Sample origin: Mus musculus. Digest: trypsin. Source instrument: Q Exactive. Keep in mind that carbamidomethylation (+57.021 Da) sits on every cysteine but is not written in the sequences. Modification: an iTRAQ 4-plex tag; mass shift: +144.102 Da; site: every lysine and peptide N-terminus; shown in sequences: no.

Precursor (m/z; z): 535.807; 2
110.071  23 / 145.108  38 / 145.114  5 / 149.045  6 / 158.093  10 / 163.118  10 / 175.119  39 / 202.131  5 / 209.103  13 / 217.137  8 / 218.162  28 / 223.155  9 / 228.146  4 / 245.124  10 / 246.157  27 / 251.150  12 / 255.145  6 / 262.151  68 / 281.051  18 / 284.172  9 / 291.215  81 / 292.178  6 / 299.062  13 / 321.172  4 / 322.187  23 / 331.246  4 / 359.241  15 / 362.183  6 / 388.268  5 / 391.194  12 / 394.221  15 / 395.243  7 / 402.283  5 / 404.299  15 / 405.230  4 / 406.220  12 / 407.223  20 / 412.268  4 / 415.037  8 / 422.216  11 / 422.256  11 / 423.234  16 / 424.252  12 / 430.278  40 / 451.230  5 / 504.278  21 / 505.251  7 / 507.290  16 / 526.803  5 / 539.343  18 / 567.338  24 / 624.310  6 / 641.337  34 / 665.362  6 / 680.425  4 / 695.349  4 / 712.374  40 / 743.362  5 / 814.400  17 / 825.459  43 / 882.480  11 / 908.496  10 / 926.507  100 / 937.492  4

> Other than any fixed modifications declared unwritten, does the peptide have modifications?
No modifications to list.

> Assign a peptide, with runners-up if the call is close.
#1 TLAHIESR (99%)

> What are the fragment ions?
| m/z | ion |
|---|---|
| 110.071 | immonium H |
| 145.108 | intact tag |
| 158.093 | y1-17 |
| 175.119 | y1 |
| 209.103 | internal-AH |
| 218.162 | a1 |
| 223.155 | internal-HI-28 |
| 245.124 | y2-17 |
| 246.157 | b1 |
| 251.150 | internal-HI |
| 262.151 | y2 |
| 284.172 | b4(2+) |
| 321.172 | y5(2+) |
| 322.187 | internal-LAH |
| 331.246 | a2 |
| 359.241 | b2 |
| 391.194 | y3 |
| 402.283 | a3 |
| 412.268 | b3-18 |
| 430.278 | b3 |
| 451.230 | internal-AHIE |
| 504.278 | y4 |
| 526.803 | precursor-18(2+) |
| 539.343 | a4 |
| 567.338 | b4 |
| 624.310 | y5-17 |
| 641.337 | y5 |
| 680.425 | b5 |
| 695.349 | y6-17 |
| 712.374 | y6 |
| 825.459 | y7 |

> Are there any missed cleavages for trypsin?
Missed cleavages: none.